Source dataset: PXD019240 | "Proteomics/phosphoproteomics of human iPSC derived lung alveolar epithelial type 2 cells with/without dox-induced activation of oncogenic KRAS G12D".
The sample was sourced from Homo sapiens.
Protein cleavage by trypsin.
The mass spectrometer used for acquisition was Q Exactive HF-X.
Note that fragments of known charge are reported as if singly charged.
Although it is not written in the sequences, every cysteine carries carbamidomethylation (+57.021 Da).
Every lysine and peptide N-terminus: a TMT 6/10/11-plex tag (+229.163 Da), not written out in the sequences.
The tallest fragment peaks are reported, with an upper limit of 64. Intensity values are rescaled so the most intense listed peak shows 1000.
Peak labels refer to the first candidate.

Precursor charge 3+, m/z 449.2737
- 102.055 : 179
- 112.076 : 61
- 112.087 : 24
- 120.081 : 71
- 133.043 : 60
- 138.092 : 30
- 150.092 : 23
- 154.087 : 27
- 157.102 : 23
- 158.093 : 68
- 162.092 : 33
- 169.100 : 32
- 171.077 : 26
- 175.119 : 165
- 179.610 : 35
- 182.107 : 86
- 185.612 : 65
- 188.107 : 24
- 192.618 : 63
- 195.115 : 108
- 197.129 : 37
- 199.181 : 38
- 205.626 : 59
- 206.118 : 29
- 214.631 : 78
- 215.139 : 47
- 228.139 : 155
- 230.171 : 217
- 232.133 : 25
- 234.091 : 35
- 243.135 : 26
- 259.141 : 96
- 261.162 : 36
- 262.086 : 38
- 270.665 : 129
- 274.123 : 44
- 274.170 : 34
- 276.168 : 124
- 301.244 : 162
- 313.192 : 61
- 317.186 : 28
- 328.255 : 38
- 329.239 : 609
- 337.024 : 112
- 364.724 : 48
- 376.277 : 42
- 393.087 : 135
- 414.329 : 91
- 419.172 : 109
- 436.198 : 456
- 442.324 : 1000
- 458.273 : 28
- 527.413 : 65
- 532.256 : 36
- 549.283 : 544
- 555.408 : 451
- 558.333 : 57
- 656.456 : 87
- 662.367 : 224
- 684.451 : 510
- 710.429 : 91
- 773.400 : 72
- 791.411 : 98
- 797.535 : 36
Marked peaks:
| m/z | ion |
|---|---|
| 442.324 | b2 |
| 329.239 | b1 |
| 549.283 | y4 |
| 684.451 | b4 |
| 436.198 | y3 |
| 555.408 | b3 |
| 662.367 | y5 |
| 230.171 | tag ion |
| 102.055 | imm(E) |
| 175.119 | y1 |
| 301.244 | a1 |
| 276.168 | y2 |
| 419.172 | y3-17 |
| 791.411 | y6 |
| 259.141 | y2-17 |
| 414.329 | a2 |
| 656.456 | a4 |
| 773.400 | y6-18 |
| 158.093 | y1-17 |
| 527.413 | a3 |
| 133.043 | imm(C(cam)) |
| 215.139 | internal IE-28 |
| 274.123 | internal LC |
| 262.086 | internal CT |
| 532.256 | y4-17 |
| 797.535 | b5 |
| 234.091 | internal CT-28 |
| 243.135 | internal IE |
| 112.087 | imm(R-17) |
Candidate: VLIEILCTR, almost certain, 99%
PTMs: only the fixed ones
Molecular formula: C57[13C]4H109N14[15N]O16S
Error: -0.7 ppm
Protein's organism: Homo sapiens
Neutral mass: 1344.799 Da
Order not fixed by the main ion series: none